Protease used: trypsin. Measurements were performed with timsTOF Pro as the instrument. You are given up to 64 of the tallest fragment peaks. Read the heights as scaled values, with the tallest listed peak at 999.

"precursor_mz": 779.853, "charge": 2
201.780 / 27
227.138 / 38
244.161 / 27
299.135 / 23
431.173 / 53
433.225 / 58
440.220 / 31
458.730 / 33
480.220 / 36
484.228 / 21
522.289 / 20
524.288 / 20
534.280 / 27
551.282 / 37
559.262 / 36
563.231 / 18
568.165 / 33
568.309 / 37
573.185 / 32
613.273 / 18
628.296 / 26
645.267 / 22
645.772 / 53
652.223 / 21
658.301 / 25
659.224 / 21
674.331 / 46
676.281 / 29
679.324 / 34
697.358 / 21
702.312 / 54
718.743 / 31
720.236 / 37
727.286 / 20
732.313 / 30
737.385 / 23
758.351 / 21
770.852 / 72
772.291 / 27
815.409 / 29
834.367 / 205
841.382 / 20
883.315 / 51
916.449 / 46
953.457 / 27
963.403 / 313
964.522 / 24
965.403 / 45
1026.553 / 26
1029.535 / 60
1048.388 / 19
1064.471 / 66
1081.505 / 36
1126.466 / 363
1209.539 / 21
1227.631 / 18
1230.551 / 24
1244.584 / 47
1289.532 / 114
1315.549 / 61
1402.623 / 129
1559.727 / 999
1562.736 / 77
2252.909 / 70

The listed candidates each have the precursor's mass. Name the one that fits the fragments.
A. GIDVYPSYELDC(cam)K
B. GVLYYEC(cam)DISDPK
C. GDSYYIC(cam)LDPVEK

Option B.

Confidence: very strong
Peak annotations:
1126.466  y9
963.403  y8
834.367  y7
1402.623  y11
1289.532  y10
770.852  prec-H2O(2+)
1315.549  b11
431.173  int(DISD)
674.331  y6
227.138  y2-NH3
568.165  int(YEC(cam)D)
244.161  y2
645.267  y10(2+)